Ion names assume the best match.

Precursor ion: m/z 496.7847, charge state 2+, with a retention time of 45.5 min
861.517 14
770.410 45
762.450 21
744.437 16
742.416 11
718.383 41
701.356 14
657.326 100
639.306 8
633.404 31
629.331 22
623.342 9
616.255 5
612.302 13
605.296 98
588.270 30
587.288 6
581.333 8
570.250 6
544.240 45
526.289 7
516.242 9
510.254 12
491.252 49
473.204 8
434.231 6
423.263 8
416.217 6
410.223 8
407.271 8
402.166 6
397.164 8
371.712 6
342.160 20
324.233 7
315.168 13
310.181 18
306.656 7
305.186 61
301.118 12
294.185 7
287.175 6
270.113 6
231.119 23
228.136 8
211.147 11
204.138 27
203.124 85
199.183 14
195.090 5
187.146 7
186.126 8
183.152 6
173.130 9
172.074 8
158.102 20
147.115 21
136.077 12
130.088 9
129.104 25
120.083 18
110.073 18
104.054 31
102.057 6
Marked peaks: 147.115 y_1 +K | 310.181 y_2 +Y | 423.263 y_3 +I | 633.404 y_5 +PL | 762.450 y_6 +E | 861.517 y_7 +V | 231.119 b_2 +MV | 129.104 y_1-18 | 130.088 y_1-17 | 744.437 y_6-18 | 203.124 a_2 | 324.233 int(PLI) | 102.057 imm E | 104.054 imm M | 136.077 imm Y
Interpretation: MVEPLIYK, probability 0.99
PTMs: none
Theoretical neutral mass: 991.5412 Da
Error: +13.7 ppm
Bonds covered: 6 of 7
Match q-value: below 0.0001
Source protein: DUF951 domain-containing protein (KII88_02675, A0AB35FXY0)
Protein's organism: Leuconostoc gelidum
Neutral mass: 991.555 Da
Likely interfering peptide: FGHMALIINGETGK, 3+, precursor 496.60. Ions: 204.138 y_2 | 305.186 y_3 | 342.160 b_3 | 434.231 y_4 | 473.204 b_4 | 491.252 y_5 | 544.240 b_5 | 605.296 y_6 | 657.326 b_6 | 718.383 y_7 | 770.410 b_7

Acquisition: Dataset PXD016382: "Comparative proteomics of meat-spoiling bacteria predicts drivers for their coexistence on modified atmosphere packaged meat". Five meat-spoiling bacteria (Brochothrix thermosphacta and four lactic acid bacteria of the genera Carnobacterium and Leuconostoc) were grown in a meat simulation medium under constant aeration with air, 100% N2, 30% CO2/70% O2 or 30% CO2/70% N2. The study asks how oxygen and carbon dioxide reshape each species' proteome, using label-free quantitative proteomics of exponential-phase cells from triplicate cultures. Sample conditions: material: bacterial cells; medium: meat simulation medium; time: exponential growth phase. Cleaved with trypsin. Which instrument and fragmentation? Q Exactive HF-X and HCD.